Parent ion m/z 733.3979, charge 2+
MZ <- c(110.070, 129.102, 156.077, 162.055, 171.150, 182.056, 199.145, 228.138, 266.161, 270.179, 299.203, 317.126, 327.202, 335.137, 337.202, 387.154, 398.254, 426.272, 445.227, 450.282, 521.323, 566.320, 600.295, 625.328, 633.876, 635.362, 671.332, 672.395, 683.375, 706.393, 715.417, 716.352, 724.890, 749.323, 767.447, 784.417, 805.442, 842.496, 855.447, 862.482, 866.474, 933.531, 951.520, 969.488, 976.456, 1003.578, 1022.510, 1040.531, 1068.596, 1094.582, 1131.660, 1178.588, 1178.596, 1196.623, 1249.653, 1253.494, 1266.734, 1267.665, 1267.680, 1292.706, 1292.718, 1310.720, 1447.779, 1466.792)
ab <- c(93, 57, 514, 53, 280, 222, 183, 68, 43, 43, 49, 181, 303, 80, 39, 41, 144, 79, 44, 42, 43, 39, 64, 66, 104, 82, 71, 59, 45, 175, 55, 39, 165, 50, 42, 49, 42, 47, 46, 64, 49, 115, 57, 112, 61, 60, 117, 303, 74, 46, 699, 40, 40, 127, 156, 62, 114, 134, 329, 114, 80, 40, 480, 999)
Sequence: VVAREYAVRQM[+15.9949]K
Estimated probability: 90%
Molecular formula: C63H108N20O18S
Mass error: -4.0 ppm
Share of listed intensity explained: 20%
Backbone bonds with an ion: 3 of 11
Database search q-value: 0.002
Precursor neutral mass: 1464.781 Da
Order not shown by the fragments: E5-K12
Fragment assignments: 129.102 [y1-H2O]; 171.150 [a2]; 199.145 [b2]; 270.179 [b3]; 625.328 [y10-H2O^2+]; 724.890 [precursor-NH3^2+]; 1022.510 [y8-H2O]; 1040.531 [y8]; 1178.596 [y9-H2O]; 1196.623 [y9]; 1249.653 [y10-H2O]; 1267.665 [y10]

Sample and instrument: Species listed for the study: Homo sapiens and Trypanosoma cruzi cruzi. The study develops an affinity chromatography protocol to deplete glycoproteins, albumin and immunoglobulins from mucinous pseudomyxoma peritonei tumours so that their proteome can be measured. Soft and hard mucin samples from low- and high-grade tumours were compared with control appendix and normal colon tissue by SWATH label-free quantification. Digestion of the proteins employed trypsin. Instrument for these spectra: TripleTOF 6600.